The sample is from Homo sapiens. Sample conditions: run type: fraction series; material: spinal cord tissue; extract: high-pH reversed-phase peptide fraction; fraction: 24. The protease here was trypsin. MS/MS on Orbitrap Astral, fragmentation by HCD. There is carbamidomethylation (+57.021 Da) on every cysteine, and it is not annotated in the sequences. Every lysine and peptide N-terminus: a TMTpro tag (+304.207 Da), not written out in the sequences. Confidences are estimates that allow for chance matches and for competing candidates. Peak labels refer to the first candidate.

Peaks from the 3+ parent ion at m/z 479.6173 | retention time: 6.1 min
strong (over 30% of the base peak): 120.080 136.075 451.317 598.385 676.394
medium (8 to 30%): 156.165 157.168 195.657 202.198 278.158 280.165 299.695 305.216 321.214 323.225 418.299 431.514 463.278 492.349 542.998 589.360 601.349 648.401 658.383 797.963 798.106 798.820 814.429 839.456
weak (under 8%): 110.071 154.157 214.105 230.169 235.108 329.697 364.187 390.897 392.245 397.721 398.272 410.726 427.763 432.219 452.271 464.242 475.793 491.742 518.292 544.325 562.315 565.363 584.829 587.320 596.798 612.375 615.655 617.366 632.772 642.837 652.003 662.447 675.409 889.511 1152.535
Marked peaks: {"y1 +K": 451.317, "y2 +F": 598.385, "y2^2+": 299.695, "b1 +I": 418.299, "b3 +GN": 589.360, "b4 +S": 676.394, "b5 +Y": 839.456, "b4-H2O": 658.383, "a4": 648.401, "immonium F": 120.080, "immonium Y": 136.075}
Top candidate: IGNSYFK (95%)
Mods: only the fixed ones
Chemical formula: C55[13C]14H107N11[15N]4O17
Monoisotopic mass: 1435.8320 Da
Precursor error: -1.4 ppm
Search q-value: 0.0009
Protein: Stress-induced-phosphoprotein 1 (STIP1, P31948)
Organism: Homo sapiens
Order not fixed by the main ion series: G2-N3